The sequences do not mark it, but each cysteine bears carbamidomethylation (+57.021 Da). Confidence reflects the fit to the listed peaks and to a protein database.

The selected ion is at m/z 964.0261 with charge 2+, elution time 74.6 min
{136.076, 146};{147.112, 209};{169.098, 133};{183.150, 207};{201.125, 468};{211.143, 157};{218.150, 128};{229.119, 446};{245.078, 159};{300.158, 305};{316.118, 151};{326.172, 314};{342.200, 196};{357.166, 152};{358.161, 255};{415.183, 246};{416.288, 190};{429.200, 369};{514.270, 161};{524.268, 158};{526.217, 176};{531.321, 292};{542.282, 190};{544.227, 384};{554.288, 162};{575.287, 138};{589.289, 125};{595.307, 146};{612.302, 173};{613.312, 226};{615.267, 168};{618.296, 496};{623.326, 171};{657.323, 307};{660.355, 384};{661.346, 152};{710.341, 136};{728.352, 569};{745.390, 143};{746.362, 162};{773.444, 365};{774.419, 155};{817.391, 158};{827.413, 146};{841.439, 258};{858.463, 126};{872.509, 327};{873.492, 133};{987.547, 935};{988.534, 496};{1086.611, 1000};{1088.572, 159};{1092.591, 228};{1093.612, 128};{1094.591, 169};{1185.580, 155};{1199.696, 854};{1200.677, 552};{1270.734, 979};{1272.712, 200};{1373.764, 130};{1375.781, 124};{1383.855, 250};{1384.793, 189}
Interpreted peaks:
m/z 1086.611: y9
m/z 1270.734: y11
m/z 987.547: y8
m/z 1199.696: y10
m/z 728.352: b7
m/z 201.125: a2
m/z 229.119: b2
m/z 544.227: b5
m/z 660.355: y5
m/z 429.200: internal LADE
m/z 773.444: y6
m/z 872.509: y7
m/z 657.323: b6
m/z 300.158: b3
m/z 531.321: y4
m/z 841.439: b8
m/z 358.161: internal DEL
m/z 415.183: b4
m/z 147.112: y1
m/z 416.288: y3
m/z 526.217: b5-H2O
m/z 245.078: internal DE
m/z 316.118: internal ADE
m/z 710.341: b7-H2O
Candidate: DLADELALVDVIEDK[Formyl]LK (confidence 0.90)
Molecular formula: C85H143N19O31
Mass error: +9.3 ppm
Matched intensity: 56%
Cleavages seen: 14 of 16
Protein: L-lactate dehydrogenase A chain (LDHA, P00338)
Species: Homo sapiens

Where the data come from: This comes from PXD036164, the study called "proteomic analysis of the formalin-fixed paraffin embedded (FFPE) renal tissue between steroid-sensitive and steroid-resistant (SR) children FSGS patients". Source organism: Homo sapiens. Sample conditions: material: kidney biopsy, formalin-fixed paraffin-embedded; clinical group: focal segmental glomerulosclerosis (children). Digestion enzyme: trypsin. Tandem mass spectra were obtained on Q Exactive HF by means of HCD fragmentation.